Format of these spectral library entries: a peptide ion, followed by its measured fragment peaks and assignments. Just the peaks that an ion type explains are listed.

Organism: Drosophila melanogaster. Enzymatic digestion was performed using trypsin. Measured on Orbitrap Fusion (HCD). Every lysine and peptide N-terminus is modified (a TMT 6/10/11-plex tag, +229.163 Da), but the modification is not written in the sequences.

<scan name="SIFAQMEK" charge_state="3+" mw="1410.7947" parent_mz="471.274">
<x>120.081 200.103 230.170 244.157 289.207 317.202 373.707 376.275 402.291 412.275 430.286 487.307 505.318 549.359 577.354 618.348 620.396 636.358 648.391 747.390 748.454 764.417 776.450</x>
<int>32 4 31 4 4 29 5 55 21 5 80 14 62 16 100 1 7 40 39 17 7 3 19</int>
<ion>"immonium F" "internal-AQ" "cleaved tag" "y2-H2O^2" "a1" "b1" "y4-H2O^2" "y1" "a2" "b2-H2O" "b2" "y2-H2O" "y2" "a3" "b3" "y3-H2O" "a4" "y3" "b4" "y4-NH3" "a5" "y4" "b5"</ion>
</scan>
Conf.: 99%